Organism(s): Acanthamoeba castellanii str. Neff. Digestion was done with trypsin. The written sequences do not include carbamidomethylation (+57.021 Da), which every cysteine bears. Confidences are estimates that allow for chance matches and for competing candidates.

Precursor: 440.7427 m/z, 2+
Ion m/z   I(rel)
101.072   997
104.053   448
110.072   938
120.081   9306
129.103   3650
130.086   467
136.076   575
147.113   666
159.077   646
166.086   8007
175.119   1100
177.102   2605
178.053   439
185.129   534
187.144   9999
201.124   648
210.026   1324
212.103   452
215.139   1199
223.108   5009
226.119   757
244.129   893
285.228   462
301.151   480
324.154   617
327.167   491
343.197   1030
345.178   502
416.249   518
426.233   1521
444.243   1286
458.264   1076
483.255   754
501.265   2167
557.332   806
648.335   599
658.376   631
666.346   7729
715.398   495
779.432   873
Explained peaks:
m/z 166.086: y1
m/z 223.108: y2
m/z 324.154: y3
m/z 666.346: y6
m/z 779.432: y7
m/z 215.139: b2
m/z 458.264: b4
m/z 557.332: b5
m/z 658.376: b6
m/z 715.398: b7
m/z 648.335: y6-H2O
m/z 187.144: a2
m/z 159.077: int(TG)
m/z 201.124: int(VT)
m/z 244.129: int(KD)
m/z 343.197: int(KDV)
m/z 444.243: int(KDVT)
m/z 120.081: imm F
Top candidate: TIKDVTGF 99%
Calculated mass: 879.4702 Da | Precursor mass error: +0.8 ppm | Protein match: Choice-of-anchor A domain-containing protein (ACA1_164810, L8GRM4) | Species: Acanthamoeba castellanii | Neutral mass: 879.471 Da | Peptide ends: one end was not made by the enzyme | Order not shown by the fragments: K3-D4